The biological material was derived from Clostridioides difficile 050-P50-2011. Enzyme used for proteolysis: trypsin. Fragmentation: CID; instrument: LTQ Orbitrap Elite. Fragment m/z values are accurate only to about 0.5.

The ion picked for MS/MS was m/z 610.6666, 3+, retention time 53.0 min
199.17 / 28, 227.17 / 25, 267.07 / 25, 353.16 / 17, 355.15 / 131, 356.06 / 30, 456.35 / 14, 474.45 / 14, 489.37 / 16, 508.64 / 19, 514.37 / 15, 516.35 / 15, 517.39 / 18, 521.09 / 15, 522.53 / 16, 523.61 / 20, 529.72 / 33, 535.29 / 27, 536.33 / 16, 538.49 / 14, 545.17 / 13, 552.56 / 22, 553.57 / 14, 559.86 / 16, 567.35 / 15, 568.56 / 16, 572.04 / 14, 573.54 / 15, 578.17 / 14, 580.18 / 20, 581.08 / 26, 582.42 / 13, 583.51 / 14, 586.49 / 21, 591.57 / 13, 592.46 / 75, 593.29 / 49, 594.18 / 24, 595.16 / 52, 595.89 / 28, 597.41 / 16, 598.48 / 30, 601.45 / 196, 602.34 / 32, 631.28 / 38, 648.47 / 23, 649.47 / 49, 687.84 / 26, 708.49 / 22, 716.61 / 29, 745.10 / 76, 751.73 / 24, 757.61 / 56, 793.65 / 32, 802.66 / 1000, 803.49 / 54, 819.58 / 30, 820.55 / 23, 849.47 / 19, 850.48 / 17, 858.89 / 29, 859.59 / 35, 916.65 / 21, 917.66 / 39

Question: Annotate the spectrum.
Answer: y10^2+ (581.08), y11^2+ +T (631.28), y12^2+ +I (687.84), y13^2+ +G (716.61), y14^2+ +G (745.10), y15^2+ +D (802.66), y16^2+ +I (858.89), b2 +LI (227.17), y5-NH3 (601.45), b8-H2O^2+ (355.15), a2 (199.17), y5-NH3 isotope (602.34)

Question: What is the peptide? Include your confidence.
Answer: LIDGGITGEENIKEITK
ID confidence: 0.99